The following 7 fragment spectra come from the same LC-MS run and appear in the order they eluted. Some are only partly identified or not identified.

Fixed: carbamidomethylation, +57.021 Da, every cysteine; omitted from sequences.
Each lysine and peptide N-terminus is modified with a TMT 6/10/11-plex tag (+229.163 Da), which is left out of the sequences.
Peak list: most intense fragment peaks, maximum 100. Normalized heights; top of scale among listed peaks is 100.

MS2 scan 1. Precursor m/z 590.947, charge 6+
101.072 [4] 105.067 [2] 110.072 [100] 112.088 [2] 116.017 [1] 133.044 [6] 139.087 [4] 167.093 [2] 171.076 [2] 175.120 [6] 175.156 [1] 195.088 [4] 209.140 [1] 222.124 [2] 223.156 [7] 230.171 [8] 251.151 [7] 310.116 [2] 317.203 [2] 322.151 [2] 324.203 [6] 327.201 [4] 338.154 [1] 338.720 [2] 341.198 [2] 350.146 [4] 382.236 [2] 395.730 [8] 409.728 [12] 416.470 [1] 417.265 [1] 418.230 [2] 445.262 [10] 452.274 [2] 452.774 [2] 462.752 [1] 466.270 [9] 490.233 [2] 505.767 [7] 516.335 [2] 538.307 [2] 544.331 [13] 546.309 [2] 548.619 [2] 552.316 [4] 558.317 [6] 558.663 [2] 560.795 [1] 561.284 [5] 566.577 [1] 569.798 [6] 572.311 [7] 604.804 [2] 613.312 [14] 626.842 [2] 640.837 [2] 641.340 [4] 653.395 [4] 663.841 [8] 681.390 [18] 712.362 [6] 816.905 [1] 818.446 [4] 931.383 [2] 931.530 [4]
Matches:
* SQVHHLPDHVNGHCTS(+79.97)PTSQSCSSGKR as its M+2 isotope - about even
* SQVHHLPDHVN(+0.98)GHCT(+79.97)SPTSQSCSSGKR as its M+1 isotope - less likely
* SQVHHLPDHVNGHCT(+79.97)SPTSQSCSSGKR as its M+2 isotope - less likely
Peak annotations (top candidate): 175.120 is y1 +R; 338.720 is y4²⁺ +SGK; 382.236 is y5²⁺ +S; 505.767 is y7²⁺ +SC; 569.798 is y8²⁺ +Q; 613.312 is y9²⁺ +S; 663.841 is y10²⁺ +T; 712.362 is y11²⁺ +P; 317.203 is b1 +S; 445.262 is b2 +Q; 544.331 is b3 +V; 681.390 is b4 +H; 341.198 is b4²⁺; 818.446 is b5 +H; 409.728 is b5²⁺; 931.530 is b6 +L; 466.270 is b6²⁺; 572.311 is b8²⁺ +PD; 640.837 is b9²⁺ +H; 560.795 is y8-H2O²⁺; 561.284 is y8-NH3²⁺; 604.804 is y9-NH3²⁺; 417.265 is a2; 516.335 is a3; 653.395 is a4; 167.093 is internal GH-CO; 195.088 is internal GH; 223.156 is internal HL-CO; 251.151 is internal HL; 350.146 is internal PDH; 101.072 is immonium Q; 110.072 is immonium H; 112.088 is immonium R-NH3; 133.044 is immonium C(cam); 230.171 is whole tag; 641.340 is b9²⁺ 13C

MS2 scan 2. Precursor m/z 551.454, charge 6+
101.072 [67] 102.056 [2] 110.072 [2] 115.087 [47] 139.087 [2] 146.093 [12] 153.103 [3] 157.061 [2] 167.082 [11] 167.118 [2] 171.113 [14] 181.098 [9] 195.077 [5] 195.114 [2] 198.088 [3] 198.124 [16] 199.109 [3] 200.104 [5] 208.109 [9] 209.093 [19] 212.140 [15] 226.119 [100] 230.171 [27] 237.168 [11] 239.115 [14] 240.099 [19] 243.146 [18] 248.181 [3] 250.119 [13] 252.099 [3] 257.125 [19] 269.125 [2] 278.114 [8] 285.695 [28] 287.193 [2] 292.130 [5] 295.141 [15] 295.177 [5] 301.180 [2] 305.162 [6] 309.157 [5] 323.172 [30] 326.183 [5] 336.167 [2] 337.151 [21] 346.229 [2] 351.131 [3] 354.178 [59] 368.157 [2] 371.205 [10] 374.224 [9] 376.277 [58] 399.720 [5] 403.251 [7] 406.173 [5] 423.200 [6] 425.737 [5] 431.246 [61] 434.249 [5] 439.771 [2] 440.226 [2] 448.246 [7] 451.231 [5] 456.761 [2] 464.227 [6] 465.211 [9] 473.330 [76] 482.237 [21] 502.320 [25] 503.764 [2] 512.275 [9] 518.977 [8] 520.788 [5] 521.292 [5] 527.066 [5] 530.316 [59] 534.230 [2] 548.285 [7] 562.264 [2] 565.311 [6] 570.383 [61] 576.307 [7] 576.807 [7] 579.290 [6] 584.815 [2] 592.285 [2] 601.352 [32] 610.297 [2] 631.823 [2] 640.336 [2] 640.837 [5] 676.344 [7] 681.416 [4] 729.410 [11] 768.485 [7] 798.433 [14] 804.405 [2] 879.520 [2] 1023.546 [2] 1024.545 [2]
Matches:
* GSGVAQS(+79.97)PQQQPQQQPPQPQQPTPPK as its M+2 isotope - more likely than not
Peak annotations: 376.277 is y1 +K; 473.330 is y2 +P; 237.168 is y2²⁺; 570.383 is y3 +P; 285.695 is y3²⁺; 768.485 is y5 +PT; 287.193 is b1 +G; 374.224 is b2 +S; 431.246 is b3 +G; 530.316 is b4 +V; 601.352 is b5 +A; 729.410 is b6 +Q; 879.520 is y6-NH3; 439.771 is y6-H2O²⁺; 798.433 is b7-H3PO4; 1023.546 is b9-H3PO4; 346.229 is a2; 403.251 is a3; 502.320 is a4; 548.285 is precursor-NH3⁶⁺; 323.172 is internal QPP; 354.178 is internal PQQ; 451.231 is internal QQPP; 482.237 is internal PQQQ; 579.290 is internal PQQQP; 676.344 is internal PQQQPP; 101.072 is immonium Q; 230.171 is whole tag; 1024.545 is b9-H3PO4 13C

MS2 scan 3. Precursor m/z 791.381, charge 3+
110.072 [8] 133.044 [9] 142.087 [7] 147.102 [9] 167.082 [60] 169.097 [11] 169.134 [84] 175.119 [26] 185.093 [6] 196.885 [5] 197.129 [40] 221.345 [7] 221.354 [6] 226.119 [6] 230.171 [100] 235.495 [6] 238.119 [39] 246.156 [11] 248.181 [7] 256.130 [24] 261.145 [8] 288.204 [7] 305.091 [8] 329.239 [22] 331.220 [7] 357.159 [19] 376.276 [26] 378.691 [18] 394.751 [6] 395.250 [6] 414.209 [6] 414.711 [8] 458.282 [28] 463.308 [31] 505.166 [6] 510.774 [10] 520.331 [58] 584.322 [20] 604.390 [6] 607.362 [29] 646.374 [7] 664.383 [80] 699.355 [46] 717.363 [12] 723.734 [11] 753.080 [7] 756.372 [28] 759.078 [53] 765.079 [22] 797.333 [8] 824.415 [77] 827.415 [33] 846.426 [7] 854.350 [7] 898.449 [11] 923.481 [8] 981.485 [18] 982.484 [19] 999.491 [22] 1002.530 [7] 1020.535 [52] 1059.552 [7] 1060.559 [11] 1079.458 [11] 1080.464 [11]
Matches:
* VEGS(+79.97)N(+0.98)GAATPSAPVCGSGSK - highly likely
Bonds covered: 12 of 19
Peak annotations: 376.276 is y1 +K; 463.308 is y2 +S; 520.331 is y3 +G; 607.362 is y4 +S; 664.383 is y5 +G; 824.415 is y6 +C; 923.481 is y7 +V; 1020.535 is y8 +P; 510.774 is y8²⁺; 329.239 is b1 +V; 458.282 is b2 +E; 797.333 is b5 +GS(+79.97)N(+0.98); 854.350 is b6 +G; 646.374 is y5-H2O; 1002.530 is y8-H2O; 584.322 is b4-H3PO4; 699.355 is b5-H3PO4; 756.372 is b6-H3PO4; 827.415 is b7-H3PO4; 898.449 is b8-H3PO4; 999.491 is b9-H3PO4; 1079.458 is b9-H2O; 167.082 is internal PS-H2O; 169.097 is internal AP; 169.134 is internal PV-CO; 185.093 is internal PS; 197.129 is internal PV; 238.119 is internal PSA-H2O; 256.130 is internal PSA; 305.091 is internal CGS; 357.159 is internal PVC; 133.044 is immonium C(cam); 230.171 is whole tag; 1080.464 is b9-H2O 13C

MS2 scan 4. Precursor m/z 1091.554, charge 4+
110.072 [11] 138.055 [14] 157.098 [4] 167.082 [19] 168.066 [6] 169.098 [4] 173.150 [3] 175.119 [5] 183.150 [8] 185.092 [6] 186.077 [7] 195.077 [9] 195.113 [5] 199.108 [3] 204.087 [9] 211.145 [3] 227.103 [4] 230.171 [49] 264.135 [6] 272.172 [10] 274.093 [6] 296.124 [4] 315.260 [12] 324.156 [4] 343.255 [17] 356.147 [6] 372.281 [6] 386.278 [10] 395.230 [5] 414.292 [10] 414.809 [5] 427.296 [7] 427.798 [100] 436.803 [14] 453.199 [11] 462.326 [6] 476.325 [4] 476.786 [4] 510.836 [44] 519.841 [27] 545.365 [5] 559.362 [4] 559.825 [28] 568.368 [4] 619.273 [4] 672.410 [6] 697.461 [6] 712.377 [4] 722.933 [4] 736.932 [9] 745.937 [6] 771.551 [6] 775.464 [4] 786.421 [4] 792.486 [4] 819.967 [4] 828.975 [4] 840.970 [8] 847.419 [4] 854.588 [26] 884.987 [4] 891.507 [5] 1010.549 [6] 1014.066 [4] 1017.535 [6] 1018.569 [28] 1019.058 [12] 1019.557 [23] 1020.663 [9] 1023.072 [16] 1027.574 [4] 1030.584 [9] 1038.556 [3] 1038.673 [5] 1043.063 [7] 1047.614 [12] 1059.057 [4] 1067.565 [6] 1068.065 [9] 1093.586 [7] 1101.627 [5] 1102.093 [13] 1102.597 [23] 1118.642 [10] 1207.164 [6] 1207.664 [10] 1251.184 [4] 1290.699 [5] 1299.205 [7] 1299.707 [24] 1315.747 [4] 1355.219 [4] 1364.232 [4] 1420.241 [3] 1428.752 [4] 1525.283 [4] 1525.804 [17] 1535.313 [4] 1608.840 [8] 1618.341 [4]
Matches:
* IAKT(+79.97)PSPPEEPS(+79.97)PLPS(+79.97)PTASPNHTLAPASPAPVRPR - more likely than not
* IAKT(+79.97)PSPPEEPS(+79.97)PLPSPTAS(+79.97)PNHTLAPASPAPVRPR - less likely
* IAKTPS(+79.97)PPEEPS(+79.97)PLPS(+79.97)PTASPNHTLAPASPAPVRPR - less likely
Too few site-determining ions to place the modification firmly.
Peak annotations (top candidate): 175.119 is y1 +R; 272.172 is y2 +P; 792.486 is y7; 1047.614 is y10 +PAS; 1118.642 is y11 +A; 559.825 is y11²⁺; 840.970 is y16²⁺; 1019.058 is y20²⁺; 343.255 is b1 +I; 414.292 is b2 +A; 771.551 is b3 +K; 386.278 is b3²⁺; 476.786 is b4²⁺ +T(+79.97); 775.464 is y7-NH3; 1030.584 is y10-NH3; 1101.627 is y11-NH3; 1315.747 is y13-NH3; 1010.549 is y20-NH3²⁺; 1102.093 is y22-H3PO4²⁺; 1207.164 is y24-H3PO4²⁺; 854.588 is b4-H3PO4; 427.798 is b4-H3PO4²⁺; 476.325 is b5-H3PO4²⁺; 1038.673 is b6-H3PO4; 519.841 is b6-H3PO4²⁺; 568.368 is b7-H3PO4²⁺; 745.937 is b10-H3PO4²⁺; 315.260 is a1; 324.156 is internal PPE; 356.147 is internal PEE; 453.199 is internal PPEE; 110.072 is immonium H; 230.171 is whole tag; 1019.557 is y20²⁺ 13C; 1102.597 is y22-H3PO4²⁺ 13C; 1207.664 is y24-H3PO4²⁺ 13C

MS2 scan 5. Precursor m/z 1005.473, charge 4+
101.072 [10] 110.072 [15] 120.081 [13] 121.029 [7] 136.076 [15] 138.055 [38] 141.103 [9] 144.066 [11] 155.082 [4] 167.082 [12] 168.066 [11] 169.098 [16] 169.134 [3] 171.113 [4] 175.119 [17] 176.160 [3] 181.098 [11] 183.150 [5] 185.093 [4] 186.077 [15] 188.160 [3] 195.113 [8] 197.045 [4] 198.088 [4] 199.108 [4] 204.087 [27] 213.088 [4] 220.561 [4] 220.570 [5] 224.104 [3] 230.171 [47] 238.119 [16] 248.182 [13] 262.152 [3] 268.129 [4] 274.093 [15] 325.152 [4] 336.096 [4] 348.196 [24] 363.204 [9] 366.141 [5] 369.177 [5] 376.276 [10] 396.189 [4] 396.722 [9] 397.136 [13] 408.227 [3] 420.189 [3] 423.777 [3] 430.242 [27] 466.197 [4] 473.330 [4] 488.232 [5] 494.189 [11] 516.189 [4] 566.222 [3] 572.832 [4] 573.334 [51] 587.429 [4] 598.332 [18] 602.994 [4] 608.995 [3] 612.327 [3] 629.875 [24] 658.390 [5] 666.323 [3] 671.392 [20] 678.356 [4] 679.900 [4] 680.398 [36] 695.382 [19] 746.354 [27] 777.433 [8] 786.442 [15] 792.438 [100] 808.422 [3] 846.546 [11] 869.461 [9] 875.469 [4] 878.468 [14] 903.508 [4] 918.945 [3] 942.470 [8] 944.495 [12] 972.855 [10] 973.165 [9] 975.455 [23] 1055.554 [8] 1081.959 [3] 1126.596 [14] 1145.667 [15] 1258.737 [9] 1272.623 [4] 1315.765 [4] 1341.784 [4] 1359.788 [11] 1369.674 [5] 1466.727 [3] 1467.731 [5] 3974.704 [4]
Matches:
* KGTTPSDLTPDDS(+79.97)PLQSFPAS(+79.97)PTST(+79.97)PPPAPASR - about even
* KGTTPSDLTPDDS(+79.97)PLQS(+79.97)FPASPTST(+79.97)PPPAPASR - less likely
* KGTTPSDLTPDDS(+79.97)PLQS(+79.97)FPAS(+79.97)PTSTPPPAPASR - less likely
* KGTTPSDLTPDDS(+79.97)PLQSFPAS(+79.97)PTS(+79.97)TPPPAPASR - less likely
Too few site-determining ions to place the modification firmly.
Peak annotations (top candidate): 175.119 is y1 +R; 262.152 is y2 +S; 430.242 is y4 +PA; 598.332 is y6 +PA; 695.382 is y7 +P; 348.196 is y7²⁺; 792.438 is y8 +P; 396.722 is y8²⁺; 587.429 is b1 +K; 846.546 is b4 +GTT; 423.777 is b4²⁺; 1145.667 is b7 +PSD; 573.334 is b7²⁺; 1258.737 is b8 +L; 629.875 is b8²⁺; 1359.788 is b9 +T; 680.398 is b9²⁺; 786.442 is b11²⁺ +PD; 678.356 is y7-NH3; 875.469 is y9-H3PO4; 1341.784 is b9-H2O; 671.392 is b9-H2O²⁺; 777.433 is b11-H2O²⁺; 878.468 is b13-H3PO4²⁺; 918.945 is b13-NH3²⁺; 141.103 is internal PA-CO; 167.082 is internal PS-H2O; 169.098 is internal PA; 171.113 is internal TP-CO; 181.098 is internal TP-H2O; 185.093 is internal PS; 195.113 is internal PP; 199.108 is internal TP; 213.088 is internal PD; 336.096 is internal PAS(+79.97); 363.204 is internal PPPA; 101.072 is immonium Q; 120.081 is immonium F; 230.171 is whole tag

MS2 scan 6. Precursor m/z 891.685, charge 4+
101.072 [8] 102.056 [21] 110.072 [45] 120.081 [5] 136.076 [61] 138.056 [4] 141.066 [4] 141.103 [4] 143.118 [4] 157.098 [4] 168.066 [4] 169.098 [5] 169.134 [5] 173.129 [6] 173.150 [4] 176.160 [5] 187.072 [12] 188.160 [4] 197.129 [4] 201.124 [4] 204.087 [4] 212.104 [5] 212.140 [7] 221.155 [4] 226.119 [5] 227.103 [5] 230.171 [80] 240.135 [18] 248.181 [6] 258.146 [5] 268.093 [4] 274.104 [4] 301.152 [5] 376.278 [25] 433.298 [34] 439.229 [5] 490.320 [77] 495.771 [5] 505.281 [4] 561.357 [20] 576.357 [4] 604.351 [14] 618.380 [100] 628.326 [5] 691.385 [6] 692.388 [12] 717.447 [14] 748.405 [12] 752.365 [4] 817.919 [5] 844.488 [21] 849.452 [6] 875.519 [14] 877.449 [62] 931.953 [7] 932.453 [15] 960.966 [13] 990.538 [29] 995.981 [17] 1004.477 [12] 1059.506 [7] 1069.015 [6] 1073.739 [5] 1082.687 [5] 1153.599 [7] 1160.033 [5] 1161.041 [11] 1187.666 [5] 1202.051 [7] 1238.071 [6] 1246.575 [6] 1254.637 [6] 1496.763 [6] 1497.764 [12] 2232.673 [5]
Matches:
* STSVSGEIYTLEHNDGS(+79.97)QSDTAVGTVGAGGK as its M+1 isotope - less likely
* STSVSGEIYTLEHNDGSQS(+79.97)DTAVGTVGAGGK as its M+1 isotope - less likely
* STSVSGEIYTLEHN(+0.98)DGS(+79.97)QSDTAVGTVGAGGK - less likely
* STSVSGEIYTLEHNDGSQSDT(+79.97)AVGTVGAGGK as its M+1 isotope - less likely
Peak annotations (top candidate): 376.278 is y1 +K; 433.298 is y2 +G; 490.320 is y3 +G; 561.357 is y4 +A; 618.380 is y5 +G; 717.447 is y6 +V; 875.519 is y8 +GT; 505.281 is b3 +STS; 604.351 is b4 +V; 691.385 is b5 +S; 748.405 is b6 +G; 877.449 is b7 +E; 990.538 is b8 +I; 1153.599 is b9 +Y; 1254.637 is b10 +T; 1496.763 is b12 +LE; 931.953 is b15²⁺ +HND; 1160.033 is b20-H3PO4²⁺; 576.357 is a4; 849.452 is a7; 157.098 is internal VG; 173.129 is internal TV-CO; 187.072 is internal GE; 201.124 is internal TV; 240.135 is internal VGT-H2O; 258.146 is internal VGT; 274.104 is internal SGE; 101.072 is immonium Q; 102.056 is immonium E; 110.072 is immonium H; 136.076 is immonium Y; 230.171 is whole tag; 692.388 is b5 13C; 932.453 is b15²⁺ 13C; 1497.764 is b12 13C

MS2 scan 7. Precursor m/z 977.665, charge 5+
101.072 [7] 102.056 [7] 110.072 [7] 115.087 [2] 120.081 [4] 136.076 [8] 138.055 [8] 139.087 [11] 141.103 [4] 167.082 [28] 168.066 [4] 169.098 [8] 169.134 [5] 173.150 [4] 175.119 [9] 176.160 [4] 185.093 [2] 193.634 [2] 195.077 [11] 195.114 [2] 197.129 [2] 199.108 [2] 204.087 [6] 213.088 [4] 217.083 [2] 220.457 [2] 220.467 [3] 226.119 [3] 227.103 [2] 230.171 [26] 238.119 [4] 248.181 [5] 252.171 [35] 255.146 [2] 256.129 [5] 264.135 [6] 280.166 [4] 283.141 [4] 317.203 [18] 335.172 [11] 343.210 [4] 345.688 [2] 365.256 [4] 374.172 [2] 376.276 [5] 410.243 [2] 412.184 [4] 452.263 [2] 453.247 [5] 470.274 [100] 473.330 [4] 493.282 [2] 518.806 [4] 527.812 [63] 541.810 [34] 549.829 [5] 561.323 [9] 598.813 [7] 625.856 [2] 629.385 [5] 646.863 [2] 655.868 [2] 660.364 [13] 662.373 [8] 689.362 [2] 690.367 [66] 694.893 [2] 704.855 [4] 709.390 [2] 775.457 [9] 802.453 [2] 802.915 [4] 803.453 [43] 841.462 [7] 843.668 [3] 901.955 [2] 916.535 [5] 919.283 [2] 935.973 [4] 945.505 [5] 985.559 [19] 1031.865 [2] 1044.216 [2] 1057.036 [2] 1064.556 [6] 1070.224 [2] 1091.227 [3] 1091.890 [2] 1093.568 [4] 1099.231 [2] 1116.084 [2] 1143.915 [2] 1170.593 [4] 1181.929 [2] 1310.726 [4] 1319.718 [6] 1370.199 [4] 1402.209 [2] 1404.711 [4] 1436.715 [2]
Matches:
* SPFEIIS(+79.97)PPASPPEM(+15.99)TGQRVPSAPGQES(+79.97)PVPDTKST(+79.97)PPTR - less likely
* SPFEIIS(+79.97)PPAS(+79.97)PPEM(+15.99)TGQRVPSAPGQESPVPDTKST(+79.97)PPTR - less likely
* SPFEIIS(+79.97)PPASPPEM(+15.99)TGQRVPSAPGQES(+79.97)PVPDTKS(+79.97)TPPTR - less likely
* SPFEIIS(+79.97)PPAS(+79.97)PPEM(+15.99)TGQRVPSAPGQESPVPDTKS(+79.97)TPPTR - less likely
Too few site-determining ions to place the modification firmly.
Peak annotations (top candidate): 175.119 is y1 +R; 470.274 is y4 +PPT; 598.813 is y8²⁺; 704.855 is y10²⁺ +PD; 802.915 is y12²⁺ +PV; 317.203 is b1 +S; 561.323 is b3 +PF; 690.367 is b4 +E; 803.453 is b5 +I; 916.535 is b6 +I; 452.263 is y4-H2O; 453.247 is y4-NH3; 549.829 is y8-H3PO4²⁺; 1310.726 is y10-H3PO4; 655.868 is y10-H3PO4²⁺; 901.955 is y14-H3PO4²⁺; 985.559 is b7-H3PO4; 662.373 is a4; 775.457 is a5; 226.119 is internal APG; 238.119 is internal PAS-H2O; 256.129 is internal PAS; 283.141 is internal PGQ; 374.172 is internal PFE; 412.184 is internal PGQE; 101.072 is immonium Q; 102.056 is immonium E; 120.081 is immonium F; 230.171 is whole tag

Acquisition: Taxonomy: Mus musculus. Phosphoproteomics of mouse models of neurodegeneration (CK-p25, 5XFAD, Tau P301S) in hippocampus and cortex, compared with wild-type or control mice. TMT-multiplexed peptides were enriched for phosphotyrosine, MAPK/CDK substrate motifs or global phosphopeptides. The sample: method: TMT labelled, phosphopeptide enrichment, LC-MS/MS. Protease used: trypsin. The fragmentation method was HCD.